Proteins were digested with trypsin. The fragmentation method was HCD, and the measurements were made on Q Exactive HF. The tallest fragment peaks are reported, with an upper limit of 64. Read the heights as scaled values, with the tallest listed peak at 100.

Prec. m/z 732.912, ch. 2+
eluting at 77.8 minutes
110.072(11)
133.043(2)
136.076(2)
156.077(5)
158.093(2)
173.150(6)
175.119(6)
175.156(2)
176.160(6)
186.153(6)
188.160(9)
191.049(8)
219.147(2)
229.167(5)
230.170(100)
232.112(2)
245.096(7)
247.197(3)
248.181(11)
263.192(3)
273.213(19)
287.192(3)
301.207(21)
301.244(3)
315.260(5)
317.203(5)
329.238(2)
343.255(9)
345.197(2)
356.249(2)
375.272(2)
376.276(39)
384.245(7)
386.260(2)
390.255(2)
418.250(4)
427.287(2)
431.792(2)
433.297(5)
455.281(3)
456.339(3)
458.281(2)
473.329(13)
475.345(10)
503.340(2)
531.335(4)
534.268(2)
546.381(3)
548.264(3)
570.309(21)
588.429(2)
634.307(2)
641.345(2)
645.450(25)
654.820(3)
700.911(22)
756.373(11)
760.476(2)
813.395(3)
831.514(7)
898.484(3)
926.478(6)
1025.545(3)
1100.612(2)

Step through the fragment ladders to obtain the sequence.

The uncharged mass of the precursor at m/z 732.912 (2+) is 1463.809 Da.

y series, read from the C-terminus, starting from water plus a proton (19.018):
y1 376.276: +357.258 = K(+229.16)
y2 475.345: +99.069 = V
y3 588.429: +113.084 = L/I
y4 645.450: +57.021 = G
y5 760.476: +115.026 = D
y6 831.514: +71.038 = A
What remains between the final y ion and the whole peptide (MH+)? 633.30 = residues left unassigned

The b series is read from the N-terminus and starts from a proton (1.007):
b1 301.207: +300.200 = A with the terminal +229.16
b ion 634.307: +333.100 = perhaps M(+15.99) + W (order unknown)

Reading, N- to C-terminus: [+229.1629]-A[333.100 Da]ADGLVK[+229.1629] (unresolved stretches are given as masses). Each L may be isoleucine.

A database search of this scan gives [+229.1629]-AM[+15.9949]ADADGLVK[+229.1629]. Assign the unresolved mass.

333.100 = M[+15.9949]AD (calculated 333.099)
Total: 1463.806 Da calculated, 1463.809 Da from the precursor.

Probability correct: 0.99
Fragment matches: 230.170 = whole tag, 273.213 = a1, 301.207 = b1, 376.276 = y1, 384.245 = b2-64, 455.281 = b3-64, 475.345 = y2, 570.309 = b4-64, 588.429 = y3, 634.307 = b4, 641.345 = b5-64, 645.450 = y4, 700.911 = parent-64^2+, 756.373 = b6-64, 760.476 = y5, 813.395 = b7-64, 831.514 = y6, 926.478 = b8-64, 1025.545 = b9-64, 1100.612 = y9-64